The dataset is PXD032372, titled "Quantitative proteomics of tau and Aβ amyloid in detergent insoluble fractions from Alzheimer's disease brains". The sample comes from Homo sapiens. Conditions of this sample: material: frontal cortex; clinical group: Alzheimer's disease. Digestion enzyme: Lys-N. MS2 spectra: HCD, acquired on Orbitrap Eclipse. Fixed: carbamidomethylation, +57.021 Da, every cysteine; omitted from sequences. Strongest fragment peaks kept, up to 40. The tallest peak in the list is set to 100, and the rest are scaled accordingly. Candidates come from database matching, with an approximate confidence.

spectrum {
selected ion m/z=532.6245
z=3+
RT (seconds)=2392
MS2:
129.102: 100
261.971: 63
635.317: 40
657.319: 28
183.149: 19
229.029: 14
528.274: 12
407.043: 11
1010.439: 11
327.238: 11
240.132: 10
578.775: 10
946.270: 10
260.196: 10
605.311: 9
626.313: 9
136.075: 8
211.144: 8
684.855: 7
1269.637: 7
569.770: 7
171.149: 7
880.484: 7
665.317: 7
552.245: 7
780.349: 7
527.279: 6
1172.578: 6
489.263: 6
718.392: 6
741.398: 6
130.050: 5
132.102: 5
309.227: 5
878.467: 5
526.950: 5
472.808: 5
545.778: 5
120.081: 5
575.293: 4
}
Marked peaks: 132.102 (y1+), 211.144 (b2-NH3+), 260.196 (y2+), 309.227 (b3-H2O+), 327.238 (b3+), 526.950 (p-NH3+++), 605.311 (y5+), 626.313 (y11-H2O++), 635.317 (y11++), 684.855 (y12++), 718.392 (y6+), 878.467 (b8+), 1172.578 (y10+), 1269.637 (y11+)
Putative peptide: KVVPTTDHIDTEKL
How sure: 0.99
Close rivals: none found
Monoisotopic mass: 1594.8566 Da
Mass error: -3.1 ppm
Explained intensity: 26%
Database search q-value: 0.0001
Source protein: TIP41-like protein (TIPRL, O75663)